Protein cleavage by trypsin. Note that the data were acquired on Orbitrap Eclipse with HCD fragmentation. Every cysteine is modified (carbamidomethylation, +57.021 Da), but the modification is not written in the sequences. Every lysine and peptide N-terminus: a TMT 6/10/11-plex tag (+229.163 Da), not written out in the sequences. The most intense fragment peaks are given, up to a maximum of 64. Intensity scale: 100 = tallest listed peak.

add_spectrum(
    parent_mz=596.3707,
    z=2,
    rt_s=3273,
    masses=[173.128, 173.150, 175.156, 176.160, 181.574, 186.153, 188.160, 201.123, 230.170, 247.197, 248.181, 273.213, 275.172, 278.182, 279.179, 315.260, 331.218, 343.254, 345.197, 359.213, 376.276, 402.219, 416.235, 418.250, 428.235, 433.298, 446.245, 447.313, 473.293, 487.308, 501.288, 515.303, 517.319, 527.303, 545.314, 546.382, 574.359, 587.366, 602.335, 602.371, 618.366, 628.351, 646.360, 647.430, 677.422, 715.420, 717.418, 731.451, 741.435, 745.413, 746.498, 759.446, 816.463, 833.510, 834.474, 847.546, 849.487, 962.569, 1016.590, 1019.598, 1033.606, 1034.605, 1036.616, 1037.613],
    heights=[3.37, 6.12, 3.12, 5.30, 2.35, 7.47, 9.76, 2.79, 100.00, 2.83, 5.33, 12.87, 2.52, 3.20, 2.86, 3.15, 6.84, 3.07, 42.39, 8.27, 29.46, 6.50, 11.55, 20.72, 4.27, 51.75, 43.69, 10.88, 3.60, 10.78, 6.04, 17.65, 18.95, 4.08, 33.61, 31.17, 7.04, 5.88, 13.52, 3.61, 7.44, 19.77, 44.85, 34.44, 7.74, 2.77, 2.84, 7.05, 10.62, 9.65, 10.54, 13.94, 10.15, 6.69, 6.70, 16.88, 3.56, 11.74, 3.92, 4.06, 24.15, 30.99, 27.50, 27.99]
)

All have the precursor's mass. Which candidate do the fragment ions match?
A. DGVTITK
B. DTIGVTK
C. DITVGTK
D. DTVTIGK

The answer is DTVTIGK, option D. Counting the matched b and y ions gives 8 for A, 7 for B, 5 for C and 12 for D.

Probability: 0.99
Annotation: 173.13 internal-TV-CO, 201.12 internal-TV, 230.17 cleaved tag, 345.20 b1, 376.28 y1, 418.25 a2, 428.24 b2-H2O, 433.30 y2, 446.25 b2, 517.32 a3, 527.30 b3-H2O, 545.31 b3, 546.38 y3, 587.37 precursor-H2O++, 618.37 a4, 628.35 b4-H2O, 646.36 b4, 647.43 y4, 731.45 a5, 741.44 b5-H2O, 746.50 y5, 759.45 b5, 816.46 b6, 847.55 y6
Probable second peptide in the scan: EGVMVAK (2+, m/z 596.36): 416.24 b2, 447.31 y2, 515.30 b3, 677.42 y4, 745.41 b5, 833.51 y6